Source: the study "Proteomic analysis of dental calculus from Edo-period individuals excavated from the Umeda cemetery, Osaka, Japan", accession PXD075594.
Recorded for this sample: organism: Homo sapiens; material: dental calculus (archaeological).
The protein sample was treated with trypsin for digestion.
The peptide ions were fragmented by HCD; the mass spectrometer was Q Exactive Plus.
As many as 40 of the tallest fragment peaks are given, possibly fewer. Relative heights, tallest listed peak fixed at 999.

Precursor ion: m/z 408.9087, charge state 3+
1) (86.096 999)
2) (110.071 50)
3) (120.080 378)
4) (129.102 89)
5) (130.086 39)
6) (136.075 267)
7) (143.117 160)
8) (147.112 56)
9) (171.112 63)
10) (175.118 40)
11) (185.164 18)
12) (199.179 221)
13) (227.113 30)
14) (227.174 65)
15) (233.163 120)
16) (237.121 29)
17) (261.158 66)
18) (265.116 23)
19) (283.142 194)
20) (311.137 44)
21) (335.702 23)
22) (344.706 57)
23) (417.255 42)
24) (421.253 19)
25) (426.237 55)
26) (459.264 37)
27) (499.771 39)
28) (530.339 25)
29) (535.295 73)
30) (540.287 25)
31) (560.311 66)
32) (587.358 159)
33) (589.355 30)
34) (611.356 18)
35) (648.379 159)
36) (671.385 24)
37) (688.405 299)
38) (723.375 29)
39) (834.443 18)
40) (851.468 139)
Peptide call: ILFYTGINRK - almost certain
Mods: none | Precursor mass error: +1.3 ppm | Matched intensity: 86% | Backbone bonds with an ion: 7 of 9 | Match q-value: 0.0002 | Observed mass: 1223.704 Da
Marked peaks: {"86.096": "L/I immonium", "120.080": "F immonium", "129.102": "y1-H2O", "130.086": "y1-NH3", "136.075": "Y immonium", "143.117": "GI-CO internal", "147.112": "y1", "171.112": "GI internal", "199.179": "a2", "227.174": "b2", "233.163": "LF-CO internal", "237.121": "YT-CO internal", "261.158": "LF internal", "265.116": "YT internal", "283.142": "FY-CO internal", "311.137": "FY internal", "335.702": "y6-H2O++", "344.706": "y6++", "417.255": "y3", "426.237": "y7++", "499.771": "y8++", "530.339": "y4", "587.358": "y5", "671.385": "y6-NH3", "688.405": "y6", "834.443": "y7-NH3", "851.468": "y7"}